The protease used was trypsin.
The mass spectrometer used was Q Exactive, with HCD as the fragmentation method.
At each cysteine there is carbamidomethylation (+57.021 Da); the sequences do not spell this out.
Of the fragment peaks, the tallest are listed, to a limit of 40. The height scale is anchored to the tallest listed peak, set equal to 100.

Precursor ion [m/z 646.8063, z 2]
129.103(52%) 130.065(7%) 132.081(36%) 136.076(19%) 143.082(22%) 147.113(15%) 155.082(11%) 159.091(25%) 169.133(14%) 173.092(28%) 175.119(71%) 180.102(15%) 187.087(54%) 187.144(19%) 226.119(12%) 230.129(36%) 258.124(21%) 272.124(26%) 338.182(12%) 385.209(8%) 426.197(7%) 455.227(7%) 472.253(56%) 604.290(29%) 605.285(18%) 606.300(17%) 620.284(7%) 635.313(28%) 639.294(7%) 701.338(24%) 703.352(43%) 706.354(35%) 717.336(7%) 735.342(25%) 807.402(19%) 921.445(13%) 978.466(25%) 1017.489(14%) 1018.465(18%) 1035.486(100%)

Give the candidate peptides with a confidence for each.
{"AWGGNTAYPAER": "99%"}

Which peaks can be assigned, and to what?
immonium Y (136.076) | internal TA-H2O (155.082) | immonium W (159.091) | internal TA (173.092) | y1+ (175.119) | a2+ (230.129) | b2+ (258.124) | y4-NH3+ (455.227) | y4+ (472.253) | y5+ (635.313) | y6+ (706.354) | y7+ (807.402) | y8+ (921.445) | y9+ (978.466) | y10-NH3+ (1018.465) | y10+ (1035.486)